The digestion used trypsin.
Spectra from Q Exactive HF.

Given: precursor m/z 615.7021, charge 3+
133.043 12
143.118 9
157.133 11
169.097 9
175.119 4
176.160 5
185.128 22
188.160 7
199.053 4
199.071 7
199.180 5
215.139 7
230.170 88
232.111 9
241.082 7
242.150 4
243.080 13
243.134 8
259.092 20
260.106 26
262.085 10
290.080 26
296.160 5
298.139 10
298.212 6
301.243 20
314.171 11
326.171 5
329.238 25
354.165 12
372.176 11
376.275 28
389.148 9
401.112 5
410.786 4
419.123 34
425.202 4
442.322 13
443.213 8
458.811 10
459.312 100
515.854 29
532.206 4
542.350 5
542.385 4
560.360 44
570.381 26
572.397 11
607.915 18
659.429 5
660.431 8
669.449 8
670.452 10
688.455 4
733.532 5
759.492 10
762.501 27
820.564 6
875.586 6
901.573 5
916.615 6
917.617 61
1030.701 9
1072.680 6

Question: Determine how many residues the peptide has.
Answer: Its length is 12 residues.

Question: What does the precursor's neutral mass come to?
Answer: Take the m/z, subtract 1.00728, multiply what remains by 3, and you get 1844.084 Da.

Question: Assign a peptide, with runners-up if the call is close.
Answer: VC[Carbamidomethyl]EEIAIIPSK[TMT6plex]K[TMT6plex] (confidence 0.99)

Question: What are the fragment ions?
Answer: 133.04 = imm(C(cam)), 230.17 = whole tag, 232.11 = a2, 260.11 = b2, 296.16 = int(EIA-H2O), 298.21 = int(IAI), 314.17 = int(EIA), 354.17 = int(EEI-H2O), 372.18 = int(EEI), 376.28 = y1, 389.15 = b3, 401.11 = int(C[Carbamidomethyl]EE-H2O), 410.79 = y3^2+, 419.12 = int(C[Carbamidomethyl]EE), 443.21 = int(EEIA), 459.31 = y4^2+, 515.85 = y5^2+, 532.21 = int(C[Carbamidomethyl]EEI), 542.35 = int(PSK[TMT6plex]), 572.40 = y6^2+, 607.92 = y7^2+, 733.53 = y2, 820.56 = y3, 917.62 = y4, 1030.70 = y5